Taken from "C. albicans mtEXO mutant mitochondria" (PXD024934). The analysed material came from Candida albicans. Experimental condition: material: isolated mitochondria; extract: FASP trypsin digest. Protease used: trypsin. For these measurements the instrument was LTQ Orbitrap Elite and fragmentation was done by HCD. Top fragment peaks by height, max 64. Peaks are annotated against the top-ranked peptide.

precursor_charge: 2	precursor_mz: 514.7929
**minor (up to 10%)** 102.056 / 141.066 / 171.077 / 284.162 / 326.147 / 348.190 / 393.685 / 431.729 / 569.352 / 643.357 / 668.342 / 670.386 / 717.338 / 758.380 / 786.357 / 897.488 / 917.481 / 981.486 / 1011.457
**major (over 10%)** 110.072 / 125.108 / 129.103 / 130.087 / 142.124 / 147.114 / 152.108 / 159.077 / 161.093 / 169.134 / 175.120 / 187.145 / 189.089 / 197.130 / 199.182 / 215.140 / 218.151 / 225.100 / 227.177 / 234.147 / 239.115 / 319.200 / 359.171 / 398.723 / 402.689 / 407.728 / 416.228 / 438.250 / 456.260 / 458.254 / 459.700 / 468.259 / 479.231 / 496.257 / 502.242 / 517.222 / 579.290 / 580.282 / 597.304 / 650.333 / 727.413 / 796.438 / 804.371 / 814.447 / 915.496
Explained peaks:
147.114  y1
218.151  y2
319.200  y3
456.260  y4
670.386  y6
727.413  y7
814.447  y8
407.728  y8++
915.496  y9
458.254  y9++
215.140  b2
129.103  y1-H2O
130.087  y1-NH3
438.250  y4-H2O
796.438  y8-H2O
398.723  y8-H2O++
897.488  y9-H2O
197.130  b2-H2O
284.162  b3-H2O
187.145  a2
141.066  int GT-H2O
159.077  int GT
161.093  int TS-CO
171.077  int TS-H2O
189.089  int TS
239.115  int HT
110.072  immonium H
Sequences that fit:
1. LTSGTIHTAK (confidence 99%)
Molecular formula: C44H77N13O15
Precursor error: +4.9 ppm
Explained intensity: 54%
Backbone bonds with an ion: 8 of 9
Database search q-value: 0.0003